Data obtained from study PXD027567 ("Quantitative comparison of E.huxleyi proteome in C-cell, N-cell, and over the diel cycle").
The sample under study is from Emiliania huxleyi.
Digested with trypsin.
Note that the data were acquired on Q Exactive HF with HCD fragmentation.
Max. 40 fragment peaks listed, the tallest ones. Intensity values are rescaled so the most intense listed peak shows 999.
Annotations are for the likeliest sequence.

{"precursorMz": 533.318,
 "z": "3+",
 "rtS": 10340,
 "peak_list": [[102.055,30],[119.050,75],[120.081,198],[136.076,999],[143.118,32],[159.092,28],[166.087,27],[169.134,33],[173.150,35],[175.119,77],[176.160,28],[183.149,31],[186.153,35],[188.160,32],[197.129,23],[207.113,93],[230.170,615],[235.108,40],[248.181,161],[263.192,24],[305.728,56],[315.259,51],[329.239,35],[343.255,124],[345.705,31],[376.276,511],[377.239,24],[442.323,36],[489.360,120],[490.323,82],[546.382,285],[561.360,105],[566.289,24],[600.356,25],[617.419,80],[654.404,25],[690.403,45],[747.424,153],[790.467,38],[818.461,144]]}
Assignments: imm. E 102.055 | imm. F 120.081 | imm. Y 136.076 | int AY-CO 207.113 | whole tag 230.170 | int AY 235.108 | a1 315.259 | b1 343.255 | y1 376.276 | y2 489.360 | b2 490.323 | y3 546.382 | b3 561.360 | y4 617.419 | b4 690.403 | b5 747.424 | a6 790.467 | b6 818.461
Peptide call: [+229.1629]-IFAEGAYAGLK[+229.1629] (prob. 99%)
Mods: a TMT 6/10/11-plex tag on the N-terminus and a TMT 6/10/11-plex tag on K11; Matched intensity: 81%; Bonds covered: 10 of 10; From protein: Photosystem II Psb31 protein domain-containing protein (EHUX00137_LOCUS14896, A0A7S3S662); Residues: 101-111; Protein's organism: Emiliania huxleyi